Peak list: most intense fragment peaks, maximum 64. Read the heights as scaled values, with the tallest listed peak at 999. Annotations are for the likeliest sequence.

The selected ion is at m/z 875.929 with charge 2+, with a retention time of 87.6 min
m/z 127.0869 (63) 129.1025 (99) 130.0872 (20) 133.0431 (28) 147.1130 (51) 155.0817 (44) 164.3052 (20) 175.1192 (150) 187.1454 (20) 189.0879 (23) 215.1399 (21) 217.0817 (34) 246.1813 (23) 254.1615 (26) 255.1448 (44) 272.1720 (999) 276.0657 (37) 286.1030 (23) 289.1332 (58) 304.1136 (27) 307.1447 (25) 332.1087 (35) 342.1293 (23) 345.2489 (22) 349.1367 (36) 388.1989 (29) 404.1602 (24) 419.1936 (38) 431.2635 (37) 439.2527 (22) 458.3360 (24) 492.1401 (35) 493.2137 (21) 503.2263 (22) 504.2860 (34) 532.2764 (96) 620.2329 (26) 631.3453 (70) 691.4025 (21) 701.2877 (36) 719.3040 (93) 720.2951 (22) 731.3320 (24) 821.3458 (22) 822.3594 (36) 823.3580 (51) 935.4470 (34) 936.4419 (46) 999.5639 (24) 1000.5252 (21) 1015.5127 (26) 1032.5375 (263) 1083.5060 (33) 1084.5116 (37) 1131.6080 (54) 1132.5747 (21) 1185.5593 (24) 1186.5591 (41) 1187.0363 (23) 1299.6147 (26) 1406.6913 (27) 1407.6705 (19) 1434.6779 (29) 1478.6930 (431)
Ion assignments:
147.1130,y1
431.2635,y4
1032.5375,y9
1131.6080,y10
217.0817,b2
332.1087,b3
492.1401,b4
620.2329,b5
719.3040,b6
129.1025,y1-H2O
130.0872,y1-NH3
1015.5127,y9-NH3
701.2877,b6-H2O
189.0879,a2
304.1136,a3
133.0431,C(cam) immonium
Putative peptide: SEDC(+57.02)KVPEDLFNGLK
Assignment confidence: 90%
Lower-ranked matches: none in contention
Elemental formula: C75H119N19O27S; Theoretical neutral mass: 1749.8244 Da; From protein: Tetratricopeptide repeat protein 1 (Ttc1, Q91Z38); Organism: Mus musculus; Precursor neutral mass: 1749.843 Da

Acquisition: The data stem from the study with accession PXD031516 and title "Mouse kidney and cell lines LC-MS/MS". The specimen is from Mus musculus. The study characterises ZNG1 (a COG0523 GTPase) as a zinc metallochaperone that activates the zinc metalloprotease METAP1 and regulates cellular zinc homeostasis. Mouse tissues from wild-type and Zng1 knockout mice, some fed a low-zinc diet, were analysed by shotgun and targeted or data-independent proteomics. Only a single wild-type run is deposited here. Sample details: genotype: wild type. The protease here was trypsin. For these spectra the fragmentation method was HCD.